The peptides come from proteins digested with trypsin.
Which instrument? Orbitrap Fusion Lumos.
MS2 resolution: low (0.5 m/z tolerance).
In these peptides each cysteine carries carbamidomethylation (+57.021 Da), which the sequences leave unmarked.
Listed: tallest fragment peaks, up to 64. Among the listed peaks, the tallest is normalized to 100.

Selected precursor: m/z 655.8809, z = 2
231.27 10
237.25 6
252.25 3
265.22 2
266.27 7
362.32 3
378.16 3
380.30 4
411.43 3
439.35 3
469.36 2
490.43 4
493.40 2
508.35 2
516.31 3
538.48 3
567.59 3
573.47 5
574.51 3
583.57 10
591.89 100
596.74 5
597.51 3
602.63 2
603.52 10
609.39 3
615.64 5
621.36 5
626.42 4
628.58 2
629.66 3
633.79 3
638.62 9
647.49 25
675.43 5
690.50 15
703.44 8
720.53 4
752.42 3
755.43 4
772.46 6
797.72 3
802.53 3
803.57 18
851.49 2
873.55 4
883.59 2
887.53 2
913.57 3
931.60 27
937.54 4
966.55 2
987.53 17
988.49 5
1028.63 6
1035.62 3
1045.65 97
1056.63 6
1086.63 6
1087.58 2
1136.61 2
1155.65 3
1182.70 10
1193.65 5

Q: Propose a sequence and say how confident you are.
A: {"KHNQLVTTITR": "99%"}

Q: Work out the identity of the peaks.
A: y6+ 690.50; y7+ 803.57; y8+ 931.60; y9+ 1045.65; y10+ 1182.70; y10++ 591.89; b2+ 266.27; b3+ 380.30; b4+ 508.35; b5+ 621.36; b6+ 720.53; b9+ 1035.62; b10+ 1136.61; y5-H2O+ 573.47; y8-H2O+ 913.57; y9-NH3+ 1028.63; b3-H2O+ 362.32; b5-H2O+ 603.52; b6-NH3+ 703.44

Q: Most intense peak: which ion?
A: What appears at m/z 591.89 is y10++, namely the last 10 residues (HNQLVTTITR), charge 2+.